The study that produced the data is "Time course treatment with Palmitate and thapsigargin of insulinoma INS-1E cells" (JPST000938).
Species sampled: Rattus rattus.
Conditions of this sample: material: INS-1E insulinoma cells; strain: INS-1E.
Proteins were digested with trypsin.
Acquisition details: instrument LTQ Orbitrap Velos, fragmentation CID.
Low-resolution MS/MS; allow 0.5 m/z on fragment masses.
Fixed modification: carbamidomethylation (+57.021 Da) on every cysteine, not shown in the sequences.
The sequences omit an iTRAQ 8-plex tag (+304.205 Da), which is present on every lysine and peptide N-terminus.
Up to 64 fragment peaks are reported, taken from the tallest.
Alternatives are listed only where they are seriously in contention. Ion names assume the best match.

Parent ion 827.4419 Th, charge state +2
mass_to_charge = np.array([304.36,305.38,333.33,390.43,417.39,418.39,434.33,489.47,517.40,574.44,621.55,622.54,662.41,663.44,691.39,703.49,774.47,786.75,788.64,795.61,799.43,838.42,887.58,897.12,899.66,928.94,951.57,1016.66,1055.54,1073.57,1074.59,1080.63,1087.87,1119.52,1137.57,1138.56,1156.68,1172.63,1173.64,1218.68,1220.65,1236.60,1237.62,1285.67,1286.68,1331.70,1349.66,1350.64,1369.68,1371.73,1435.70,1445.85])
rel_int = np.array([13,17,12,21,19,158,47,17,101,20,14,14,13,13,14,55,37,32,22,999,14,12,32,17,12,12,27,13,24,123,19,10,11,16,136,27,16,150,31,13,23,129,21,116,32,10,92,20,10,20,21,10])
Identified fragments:
- 434.33: y(4)
- 951.57: y(8)
- 1137.57: y(10)
- 1236.60: y(11)
- 418.39: b(1)
- 517.40: b(2)
- 703.49: b(4)
- 1220.65: b(8)
- 1073.57: b(7)-H2O
- 390.43: a(1)
- 788.64: a(5)
- 1138.56: y(10) iso1
- 1237.62: y(11) iso1
Candidates, best first: {"LVGEIM(ox)QETGTR": "99%"}
Calculated monoisotopic mass: 1652.8710 Da; Precursor mass error: -1.1 ppm; Explained intensity: 31%; Cleavages seen: 4 of 11; From protein: Vigilin (Hdlbp, Q9Z1A6); Neutral mass: 1652.869 Da